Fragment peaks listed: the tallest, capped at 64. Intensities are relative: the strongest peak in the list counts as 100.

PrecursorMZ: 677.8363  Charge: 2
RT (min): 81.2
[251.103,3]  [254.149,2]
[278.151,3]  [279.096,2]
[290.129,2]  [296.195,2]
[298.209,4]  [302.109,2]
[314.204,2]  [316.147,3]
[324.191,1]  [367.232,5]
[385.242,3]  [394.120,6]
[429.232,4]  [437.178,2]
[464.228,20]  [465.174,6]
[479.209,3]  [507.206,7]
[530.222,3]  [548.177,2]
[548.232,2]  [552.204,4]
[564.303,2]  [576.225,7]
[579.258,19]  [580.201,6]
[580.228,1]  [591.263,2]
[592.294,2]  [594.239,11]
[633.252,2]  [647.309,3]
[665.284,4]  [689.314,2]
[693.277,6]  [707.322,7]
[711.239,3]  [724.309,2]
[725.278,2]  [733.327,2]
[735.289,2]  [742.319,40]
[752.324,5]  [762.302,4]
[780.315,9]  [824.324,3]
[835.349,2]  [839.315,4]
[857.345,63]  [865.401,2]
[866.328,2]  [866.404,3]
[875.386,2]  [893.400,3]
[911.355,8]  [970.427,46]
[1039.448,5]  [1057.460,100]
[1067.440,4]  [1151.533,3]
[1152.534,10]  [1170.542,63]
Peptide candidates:
  AILSLDYDWMK [high]
Elemental formula: C63H95N13O18S; Monoisotopic mass: 1353.6639 Da; Intensity explained: 77%; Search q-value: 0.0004; Protein: Very low-density lipoprotein receptor-like (lrp13, A0A8C9ZWA4); Location: 567-577; Precursor neutral mass: 1353.658 Da
Matched peaks: 278.151 = y2 | 464.228 = y3 | 579.258 = y4 | 742.319 = y5 | 857.345 = y6 | 970.427 = y7 | 1057.460 = y8 | 1170.542 = y9 | 298.209 = b3 | 385.242 = b4 | 724.309 = y5-H2O | 1039.448 = y8-H2O | 1152.534 = y9-H2O | 367.232 = b4-H2O | 251.103 = internal DY-CO | 279.096 = internal DY | 296.195 = internal ILS-H2O | 302.109 = internal DW | 314.204 = internal ILS | 316.147 = internal SLD | 394.120 = internal DYD | 429.232 = internal LSLD | 465.174 = internal YDW | 479.209 = internal SLDY | 507.206 = internal LDYD | 580.201 = internal DYDW

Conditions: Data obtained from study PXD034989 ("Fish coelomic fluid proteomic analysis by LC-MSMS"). Proteolysis: trypsin. Spectrometer: timsTOF Pro.